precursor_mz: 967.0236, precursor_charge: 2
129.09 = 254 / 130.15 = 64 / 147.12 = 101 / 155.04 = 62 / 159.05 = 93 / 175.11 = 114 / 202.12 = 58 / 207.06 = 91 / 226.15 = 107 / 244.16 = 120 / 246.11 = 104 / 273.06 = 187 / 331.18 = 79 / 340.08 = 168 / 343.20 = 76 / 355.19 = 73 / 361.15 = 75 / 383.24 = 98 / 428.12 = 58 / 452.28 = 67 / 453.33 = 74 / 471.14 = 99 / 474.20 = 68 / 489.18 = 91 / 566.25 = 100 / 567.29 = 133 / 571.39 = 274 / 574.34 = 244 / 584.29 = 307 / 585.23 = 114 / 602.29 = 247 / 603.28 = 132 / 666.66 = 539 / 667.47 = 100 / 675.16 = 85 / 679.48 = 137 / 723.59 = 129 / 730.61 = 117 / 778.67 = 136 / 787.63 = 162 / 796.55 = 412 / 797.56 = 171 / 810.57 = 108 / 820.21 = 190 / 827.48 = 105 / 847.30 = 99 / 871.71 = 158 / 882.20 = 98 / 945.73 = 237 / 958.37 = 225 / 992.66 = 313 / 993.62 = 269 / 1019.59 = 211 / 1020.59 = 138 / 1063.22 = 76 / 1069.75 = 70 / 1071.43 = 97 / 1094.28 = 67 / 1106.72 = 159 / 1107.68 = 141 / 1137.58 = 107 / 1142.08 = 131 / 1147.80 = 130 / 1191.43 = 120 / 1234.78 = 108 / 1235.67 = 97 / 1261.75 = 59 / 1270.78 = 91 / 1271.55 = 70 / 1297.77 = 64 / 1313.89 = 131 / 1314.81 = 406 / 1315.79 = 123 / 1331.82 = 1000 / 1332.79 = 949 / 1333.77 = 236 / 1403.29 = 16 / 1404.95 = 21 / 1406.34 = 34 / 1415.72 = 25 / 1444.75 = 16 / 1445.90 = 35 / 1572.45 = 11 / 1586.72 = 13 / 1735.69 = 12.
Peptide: GTSDQLPGANPVPKPEVVK [secure]
Mods: none
Elemental formula: C85H141N23O28
Precursor error: +0.5 ppm
Matched intensity: 56%
Protein: Junctional cadherin 5-associated protein (Jcad, Q5DTX6)
Location: 778-796
Order taken from the database: G1-T2, G8-A9, P11-V12, P13-K14, E16-V18
Fragment ions: y1 = 147.12; y4 = 474.20; y5 = 571.39; y7 = 796.55; y9 = 992.66; y10 = 1106.72; y12 = 1234.78; y13 = 1331.82; y13^2 = 666.66; b2 = 159.05; b3 = 246.11; b4 = 361.15; b5 = 489.18; b6 = 602.29; b9 = 827.48; b12 = 1137.58; b15^2 = 730.61; y1-H2O = 129.09; y13-H2O = 1313.89; y13-NH3 = 1314.81; b4-H2O = 343.20; b5-H2O = 471.14; b6-H2O = 584.29; a6 = 574.34; p-H2O^2 = 958.37; y7 M+1 = 797.56; y10 M+1 = 1107.68; y12 M+1 = 1235.67; y13-NH3 M+1 = 1315.79; y13 M+1 = 1332.79

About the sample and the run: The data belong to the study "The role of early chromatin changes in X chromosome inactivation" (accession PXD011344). The sample was prepared from Mus musculus. The sample: strain: TX1072 female embryonic stem cell line or derived clone; material: embryonic stem cell nuclear extract; extract: anti-FLAG immunoprecipitation, on-bead digest. Protease used: trypsin. Note that the data were acquired on Orbitrap Fusion with HCD fragmentation. Fragment tolerance: 0.5 m/z.